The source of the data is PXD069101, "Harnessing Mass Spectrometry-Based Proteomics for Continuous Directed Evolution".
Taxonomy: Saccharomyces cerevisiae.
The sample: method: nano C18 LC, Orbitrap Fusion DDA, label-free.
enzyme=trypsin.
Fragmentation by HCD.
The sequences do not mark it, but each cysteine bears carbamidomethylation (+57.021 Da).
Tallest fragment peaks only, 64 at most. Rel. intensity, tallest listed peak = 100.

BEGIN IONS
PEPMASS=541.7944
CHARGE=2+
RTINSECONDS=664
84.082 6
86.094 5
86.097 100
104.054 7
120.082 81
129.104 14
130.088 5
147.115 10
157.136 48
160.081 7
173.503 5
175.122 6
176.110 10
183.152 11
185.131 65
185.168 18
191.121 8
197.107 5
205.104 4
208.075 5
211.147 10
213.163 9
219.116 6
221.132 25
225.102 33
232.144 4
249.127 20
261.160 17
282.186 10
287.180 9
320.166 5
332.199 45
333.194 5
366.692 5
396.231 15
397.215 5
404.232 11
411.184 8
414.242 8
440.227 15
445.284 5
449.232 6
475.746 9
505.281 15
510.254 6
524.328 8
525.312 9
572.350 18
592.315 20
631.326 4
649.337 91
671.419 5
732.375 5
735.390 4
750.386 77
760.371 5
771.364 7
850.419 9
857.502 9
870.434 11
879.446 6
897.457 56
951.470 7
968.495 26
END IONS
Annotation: 147.115: y1; 771.364: y7; 870.434: y8; 213.163: b2; 129.104: y1-H2O; 130.088: y1-NH3; 185.168: a2; 84.082: imm K-NH3; 86.097: imm L/I
Hits:
1. VIVTDYSTGK [85%]
Formula: C48H79N11O17 | Precursor error: +8.0 ppm | Matched intensity: 16% | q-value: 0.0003 | Observed mass: 1081.574 Da